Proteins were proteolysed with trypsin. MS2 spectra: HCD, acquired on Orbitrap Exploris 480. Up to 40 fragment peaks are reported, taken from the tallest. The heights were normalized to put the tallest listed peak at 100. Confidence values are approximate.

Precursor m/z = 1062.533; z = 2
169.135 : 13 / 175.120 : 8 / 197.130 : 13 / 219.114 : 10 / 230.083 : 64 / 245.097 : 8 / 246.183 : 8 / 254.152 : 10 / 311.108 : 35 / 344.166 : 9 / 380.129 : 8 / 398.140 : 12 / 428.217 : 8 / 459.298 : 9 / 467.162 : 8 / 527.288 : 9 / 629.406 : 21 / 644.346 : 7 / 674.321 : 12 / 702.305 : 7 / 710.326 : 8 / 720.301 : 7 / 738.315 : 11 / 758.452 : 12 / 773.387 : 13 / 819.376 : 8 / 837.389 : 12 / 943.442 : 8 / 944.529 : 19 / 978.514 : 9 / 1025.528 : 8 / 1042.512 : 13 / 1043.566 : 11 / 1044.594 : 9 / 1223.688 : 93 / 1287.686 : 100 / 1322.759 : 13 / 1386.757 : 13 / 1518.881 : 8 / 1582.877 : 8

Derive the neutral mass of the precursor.
Neutral mass: 2123.051 Da; formula: (m/z − 1.00728) × 2.

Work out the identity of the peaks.
mz,ion
246.183,y2 +VK
459.298,y4 +NV
629.406,y6 +GL
758.452,y7 +E
944.529,y8 +W
1287.686,y11 +PM[Oxidation]V
644.346,y11^2
1386.757,y12 +V
1582.877,y14 +PV
311.108,b2 +YM[Oxidation]
398.140,b3 +S
738.315,b7
837.389,b8 +V
1223.688,y11-64
1322.759,y12-64
1518.881,y14-64
380.129,b3-18
467.162,b4-18
674.321,b7-64
720.301,b7-18
773.387,b8-64
819.376,b8-18
710.326,a7
169.135,int(PV-28)
197.130,int(PV)
245.097,int(PM[Oxidation])
254.152,int(GPV)
344.166,int(VPM[Oxidation])

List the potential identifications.
  YM[Oxidation]SSGPVVPM[Oxidation]VWEGLNVVK | 99%

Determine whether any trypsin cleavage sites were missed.
None were missed.

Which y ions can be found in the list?
y2, y4, y6, y7, y8, y11, y12 and y14.